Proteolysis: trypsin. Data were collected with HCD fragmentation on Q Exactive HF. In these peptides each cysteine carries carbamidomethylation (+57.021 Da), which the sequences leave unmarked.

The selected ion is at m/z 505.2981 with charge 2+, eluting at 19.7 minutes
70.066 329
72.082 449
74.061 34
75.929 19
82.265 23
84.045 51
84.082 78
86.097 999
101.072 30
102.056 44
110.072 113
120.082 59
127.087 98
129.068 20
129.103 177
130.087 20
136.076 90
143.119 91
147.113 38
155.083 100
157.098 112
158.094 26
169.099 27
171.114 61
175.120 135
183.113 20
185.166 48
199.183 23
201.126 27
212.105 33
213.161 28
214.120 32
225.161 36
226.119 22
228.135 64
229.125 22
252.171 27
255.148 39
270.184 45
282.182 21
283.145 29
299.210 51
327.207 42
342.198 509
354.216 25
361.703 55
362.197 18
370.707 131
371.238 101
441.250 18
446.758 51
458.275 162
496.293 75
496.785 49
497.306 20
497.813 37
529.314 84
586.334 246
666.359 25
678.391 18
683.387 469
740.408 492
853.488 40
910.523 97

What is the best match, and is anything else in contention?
{"VGLGPGASPVR": "very high"}

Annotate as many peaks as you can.
175.120 -> y(1) | 371.238 -> y(3) | 458.275 -> y(4) | 529.314 -> y(5) | 586.334 -> y(6) | 683.387 -> y(7) | 342.198 -> y(7)^2 | 740.408 -> y(8) | 370.707 -> y(8)^2 | 853.488 -> y(9) | 910.523 -> y(10) | 157.098 -> b(2) | 270.184 -> b(3) | 327.207 -> b(4) | 158.094 -> y(1)-17 | 354.216 -> y(3)-17 | 441.250 -> y(4)-17 | 666.359 -> y(7)-17 | 361.703 -> y(8)-18^2 | 362.197 -> y(8)-17^2 | 446.758 -> y(10)-18^2 | 252.171 -> b(3)-18 | 129.103 -> a(2) | 299.210 -> a(4) | 496.293 -> p-18^2 | 496.785 -> p-17^2 | 101.072 -> internal GA-28 | 127.087 -> internal GP-28 | 129.068 -> internal GA | 143.119 -> internal GL-28 | 155.083 -> internal GP | 171.114 -> internal GL | 212.105 -> internal GPG | 226.119 -> internal PGA | 228.135 -> internal GLG | 70.066 -> imm P | 72.082 -> imm V | 86.097 -> imm L/I

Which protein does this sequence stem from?
Protein amnionless (AMN, Q9BXJ7), residues 152 to 162.